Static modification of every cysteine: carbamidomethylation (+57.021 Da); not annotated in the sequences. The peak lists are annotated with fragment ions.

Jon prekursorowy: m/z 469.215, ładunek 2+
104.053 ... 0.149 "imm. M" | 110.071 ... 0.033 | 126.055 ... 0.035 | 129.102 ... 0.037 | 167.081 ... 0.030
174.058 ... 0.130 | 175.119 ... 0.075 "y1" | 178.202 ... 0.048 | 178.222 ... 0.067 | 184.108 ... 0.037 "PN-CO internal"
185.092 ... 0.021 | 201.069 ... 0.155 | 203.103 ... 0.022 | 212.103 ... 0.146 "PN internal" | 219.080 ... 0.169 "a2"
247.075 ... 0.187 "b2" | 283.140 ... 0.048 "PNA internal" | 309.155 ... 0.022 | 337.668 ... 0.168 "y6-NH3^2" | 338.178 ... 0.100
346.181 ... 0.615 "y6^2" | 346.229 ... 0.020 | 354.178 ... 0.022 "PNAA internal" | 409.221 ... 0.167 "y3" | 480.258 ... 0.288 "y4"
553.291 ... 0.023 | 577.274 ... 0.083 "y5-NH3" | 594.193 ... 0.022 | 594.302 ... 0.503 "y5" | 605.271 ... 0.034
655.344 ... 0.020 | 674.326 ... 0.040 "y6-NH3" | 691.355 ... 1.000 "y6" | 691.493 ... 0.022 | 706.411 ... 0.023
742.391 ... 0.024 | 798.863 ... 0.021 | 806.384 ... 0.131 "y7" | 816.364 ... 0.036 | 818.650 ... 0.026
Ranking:
- MDPNAAYR | 99%
Formula: C39H60N12O13S | Matched intensity: 80% | Backbone bonds with an ion: 6 of 7 | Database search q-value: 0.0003 | Observed mass: 936.415 Da | Termini: one end was not made by the enzyme | Residues the ladder does not order: A6-Y7

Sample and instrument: This sample is of Macaca mulatta origin. Recorded for this sample: material: depleted plasma; health: cortical injury of primary motor cortex; time: 14 days after injury (before second infusion). Digestion: trypsin. Run on Orbitrap Fusion Lumos, fragmented with HCD.